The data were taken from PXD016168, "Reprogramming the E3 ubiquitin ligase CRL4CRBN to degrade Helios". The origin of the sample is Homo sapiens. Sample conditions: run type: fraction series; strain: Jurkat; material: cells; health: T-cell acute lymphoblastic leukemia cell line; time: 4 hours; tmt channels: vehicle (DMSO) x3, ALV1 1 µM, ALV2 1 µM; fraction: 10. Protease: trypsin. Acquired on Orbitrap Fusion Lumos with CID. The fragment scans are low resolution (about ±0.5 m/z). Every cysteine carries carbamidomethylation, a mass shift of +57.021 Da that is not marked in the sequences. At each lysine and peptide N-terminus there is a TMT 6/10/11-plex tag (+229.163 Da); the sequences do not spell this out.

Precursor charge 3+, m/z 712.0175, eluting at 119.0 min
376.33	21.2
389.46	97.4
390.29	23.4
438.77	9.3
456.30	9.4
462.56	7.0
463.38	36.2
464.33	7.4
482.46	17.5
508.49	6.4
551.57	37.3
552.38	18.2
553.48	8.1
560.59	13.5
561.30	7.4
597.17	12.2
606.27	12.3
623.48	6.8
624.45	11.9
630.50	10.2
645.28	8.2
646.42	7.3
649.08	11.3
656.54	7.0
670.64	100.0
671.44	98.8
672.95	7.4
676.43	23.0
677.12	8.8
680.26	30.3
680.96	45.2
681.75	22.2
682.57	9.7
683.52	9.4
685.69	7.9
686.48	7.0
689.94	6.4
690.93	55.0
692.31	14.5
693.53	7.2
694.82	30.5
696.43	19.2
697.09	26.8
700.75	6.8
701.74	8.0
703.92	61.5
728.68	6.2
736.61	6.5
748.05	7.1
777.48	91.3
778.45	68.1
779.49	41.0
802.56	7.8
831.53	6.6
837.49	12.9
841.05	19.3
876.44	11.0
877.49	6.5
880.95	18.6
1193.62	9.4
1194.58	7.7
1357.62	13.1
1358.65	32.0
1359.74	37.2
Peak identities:
y1 376.33
y5++ 389.46
y2 463.38
y2 13C 464.33
b6++ 482.46
y3-NH3 or b8++ 606.27
y3 623.48
b9-H2O++ 670.64
y4 680.26
y5 777.48
b5 876.44
b5 13C 877.49
b9 1357.62
Candidates:
1. EQELFSCSFPGCSK (firm)
Elemental formula: C87[13C]8H146N20[15N]2O29S2; Mass error: +1.4 ppm; Explained intensity: 32%; Cleavages seen: 7 of 13